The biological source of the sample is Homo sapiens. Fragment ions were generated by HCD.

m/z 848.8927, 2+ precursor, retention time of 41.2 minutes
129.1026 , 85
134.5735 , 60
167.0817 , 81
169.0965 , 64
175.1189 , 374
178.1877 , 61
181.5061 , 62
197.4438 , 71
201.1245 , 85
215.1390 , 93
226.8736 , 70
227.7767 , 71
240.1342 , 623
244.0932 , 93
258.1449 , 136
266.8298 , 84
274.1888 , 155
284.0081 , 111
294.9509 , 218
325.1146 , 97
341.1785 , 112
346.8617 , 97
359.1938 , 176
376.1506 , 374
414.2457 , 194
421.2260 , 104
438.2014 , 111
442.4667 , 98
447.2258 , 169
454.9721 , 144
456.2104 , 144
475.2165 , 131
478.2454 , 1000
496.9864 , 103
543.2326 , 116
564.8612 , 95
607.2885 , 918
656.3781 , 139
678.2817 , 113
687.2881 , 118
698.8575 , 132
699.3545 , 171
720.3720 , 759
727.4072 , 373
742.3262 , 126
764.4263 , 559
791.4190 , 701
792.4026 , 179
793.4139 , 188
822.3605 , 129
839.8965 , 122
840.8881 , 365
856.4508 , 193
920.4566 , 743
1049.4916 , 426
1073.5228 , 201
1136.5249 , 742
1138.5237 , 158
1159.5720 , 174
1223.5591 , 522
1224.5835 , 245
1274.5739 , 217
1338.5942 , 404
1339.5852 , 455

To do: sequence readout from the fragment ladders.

Precursor at m/z 848.8927 and 2+, hence neutral mass 1695.771 Da.

y series | from C-terminus | start H2O + H+ (19.018):
y1 175.1189: +156.1011 = R
y2 274.1888: +99.0699 = V
y3 421.2260: +147.0372 = M(+15.99)
y4 478.2454: +57.0194 = G
y5 607.2885: +129.0431 = E
y6 720.3720: +113.0835 = L/I
y7 791.4190: +71.0470 = A
y8 920.4566: +129.0376 = E
y9 1049.4916: +129.0350 = E
y10 1136.5249: +87.0333 = S
y11 1223.5591: +87.0342 = S
y12 1338.5942: +115.0351 = D
From the last y ion up to MH+: 358.18 = a gap that this step does not resolve

Series: b; read from: N-terminus; start: a proton (1.007):
b? 258.1449: +257.1376 = a gap that may be E + K, or R + T (this step gives no order)
b? 359.1938: +101.0489 = T

These singly charged ions give only part of the sequence: [gap 257.1376]TDSSEEALEGM[Oxidation]VR. Any L could be I.

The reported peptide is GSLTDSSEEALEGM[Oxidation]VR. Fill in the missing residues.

GSL weighs 257.138, for the gap of 257.1376.
Total: 1695.762 Da calculated, 1695.771 Da from the precursor.

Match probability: 0.99
Fragment annotation: 175.1189 y1; 274.1888 y2; 421.2260 y3; 478.2454 y4; 607.2885 y5; 720.3720 y6; 791.4190 y7; 920.4566 y8; 1049.4916 y9; 1136.5249 y10; 1223.5591 y11; 1338.5942 y12; 258.1449 b3; 359.1938 b4; 414.2457 y4-CH4SO; 656.3781 y6-CH4SO; 727.4072 y7-CH4SO; 856.4508 y8-CH4SO; 240.1342 b3-H2O; 341.1785 b4-H2O; 456.2104 b5-H2O; 543.2326 b6-H2O; 839.8965 parent-H2O 2+; 201.1245 int. SL; 215.1390 int. LT